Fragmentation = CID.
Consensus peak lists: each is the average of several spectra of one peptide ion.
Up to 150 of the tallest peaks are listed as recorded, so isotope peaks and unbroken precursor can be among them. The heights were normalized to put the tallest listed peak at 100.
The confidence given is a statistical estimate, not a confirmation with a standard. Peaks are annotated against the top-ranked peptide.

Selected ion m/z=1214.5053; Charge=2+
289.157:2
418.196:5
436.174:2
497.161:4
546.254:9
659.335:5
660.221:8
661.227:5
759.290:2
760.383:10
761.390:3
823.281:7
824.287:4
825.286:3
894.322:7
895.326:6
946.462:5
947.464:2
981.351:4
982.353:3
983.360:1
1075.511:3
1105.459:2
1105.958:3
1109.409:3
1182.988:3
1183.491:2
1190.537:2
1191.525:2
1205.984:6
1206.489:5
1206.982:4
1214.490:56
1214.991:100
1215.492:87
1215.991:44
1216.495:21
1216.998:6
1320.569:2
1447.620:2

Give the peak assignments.
1214.991 [prec++ isotope] | 1215.492 [prec++ 2nd isotope] | 1214.490 [prec++] | 1215.991 [prec++ 3rd isotope] | 760.383 [y6+] | 546.254 [y4+] | 660.221 [b5+] | 823.281 [b6+] | 894.322 [b7+] | 895.326 [b7+ isotope] | 1205.984 [prec-NH3++] | 659.335 [y5+] | 946.462 [y7+] | 418.196 [y3+] | 1206.489 [prec-NH3++ isotope] | 661.227 [b5+ isotope] | 1206.982 [prec-NH3++ 2nd isotope] | 497.161 [b4+] | 824.287 [b6+ isotope] | 981.351 [b8+] | 761.390 [y6+ isotope] | 1109.409 [b10+] | 982.353 [b8+ isotope] | 825.286 [b6+ 2nd isotope] | 1075.511 [y8+] | 1105.958 [y18++ isotope] | 289.157 [y2+] | 1447.620 [y12+] | 947.464 [y7+ isotope] | 1190.537 [y9+] | 759.290 [b6-CH4SO+] | 1105.459 [y18++] | 1191.525 [y9+ isotope] | 983.360 [b8+ 2nd isotope]

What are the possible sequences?
1) M(ox)AYDYYASGAEDEWTLQENR - firm, 99%